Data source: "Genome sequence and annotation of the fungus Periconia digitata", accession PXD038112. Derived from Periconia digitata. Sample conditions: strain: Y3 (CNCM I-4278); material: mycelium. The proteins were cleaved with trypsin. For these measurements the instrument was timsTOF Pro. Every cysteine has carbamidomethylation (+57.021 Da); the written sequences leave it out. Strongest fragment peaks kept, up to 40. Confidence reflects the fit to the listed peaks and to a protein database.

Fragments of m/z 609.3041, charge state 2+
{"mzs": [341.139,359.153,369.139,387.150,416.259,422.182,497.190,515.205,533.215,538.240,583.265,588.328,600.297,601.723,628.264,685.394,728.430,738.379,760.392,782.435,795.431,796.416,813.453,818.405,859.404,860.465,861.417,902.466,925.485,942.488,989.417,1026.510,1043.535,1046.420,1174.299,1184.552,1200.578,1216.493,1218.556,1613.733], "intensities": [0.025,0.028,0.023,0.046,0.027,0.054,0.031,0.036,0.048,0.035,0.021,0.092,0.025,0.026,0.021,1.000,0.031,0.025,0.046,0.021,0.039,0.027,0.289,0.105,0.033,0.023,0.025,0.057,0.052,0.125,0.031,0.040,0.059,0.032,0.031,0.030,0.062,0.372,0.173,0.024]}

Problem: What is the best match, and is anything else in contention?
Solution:
1. SSTEQPTALQR (confidence 0.99)

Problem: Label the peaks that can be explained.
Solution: internal TEQ (359.153), b4-H2O (387.150), y3 (416.259), b5-H2O (515.205), b5 (533.215), prec-H2O(2+) (600.297), y6 (685.394), y7-H2O (795.431), y7-NH3 (796.416), y7 (813.453), y8 (942.488), y9-NH3 (1026.510), y9 (1043.535)